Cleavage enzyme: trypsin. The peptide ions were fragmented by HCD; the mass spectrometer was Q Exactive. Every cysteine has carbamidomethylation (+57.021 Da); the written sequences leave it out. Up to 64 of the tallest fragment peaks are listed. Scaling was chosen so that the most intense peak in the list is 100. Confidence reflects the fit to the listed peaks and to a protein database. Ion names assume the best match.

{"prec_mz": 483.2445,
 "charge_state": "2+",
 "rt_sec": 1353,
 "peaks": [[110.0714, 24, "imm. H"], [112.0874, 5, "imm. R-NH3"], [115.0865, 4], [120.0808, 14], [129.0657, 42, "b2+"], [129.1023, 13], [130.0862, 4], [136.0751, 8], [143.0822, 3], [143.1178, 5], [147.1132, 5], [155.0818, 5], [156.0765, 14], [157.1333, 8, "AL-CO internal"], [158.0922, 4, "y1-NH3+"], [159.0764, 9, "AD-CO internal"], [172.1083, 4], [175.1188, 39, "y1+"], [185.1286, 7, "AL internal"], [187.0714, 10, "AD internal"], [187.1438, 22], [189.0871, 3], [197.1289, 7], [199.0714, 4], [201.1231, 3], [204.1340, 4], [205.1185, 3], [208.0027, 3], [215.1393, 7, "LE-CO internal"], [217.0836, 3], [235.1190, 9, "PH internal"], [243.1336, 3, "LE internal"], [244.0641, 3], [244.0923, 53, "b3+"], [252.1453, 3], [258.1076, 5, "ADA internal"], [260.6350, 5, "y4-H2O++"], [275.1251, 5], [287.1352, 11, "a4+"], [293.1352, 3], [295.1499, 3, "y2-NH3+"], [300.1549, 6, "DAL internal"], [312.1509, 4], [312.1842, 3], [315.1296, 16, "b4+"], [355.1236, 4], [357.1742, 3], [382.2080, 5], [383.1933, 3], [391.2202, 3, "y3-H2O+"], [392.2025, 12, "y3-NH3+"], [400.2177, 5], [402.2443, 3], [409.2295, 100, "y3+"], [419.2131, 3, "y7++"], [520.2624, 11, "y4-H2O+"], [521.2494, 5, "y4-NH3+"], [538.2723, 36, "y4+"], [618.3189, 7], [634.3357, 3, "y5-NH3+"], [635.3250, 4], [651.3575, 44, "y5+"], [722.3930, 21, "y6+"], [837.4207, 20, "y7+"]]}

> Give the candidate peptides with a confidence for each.
GADALEPHR
Certainty: very high, 99%

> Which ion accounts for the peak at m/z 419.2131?
The signal at m/z 419.2131 corresponds to y7++, namely the last 7 residues (DALEPHR), charge 2+.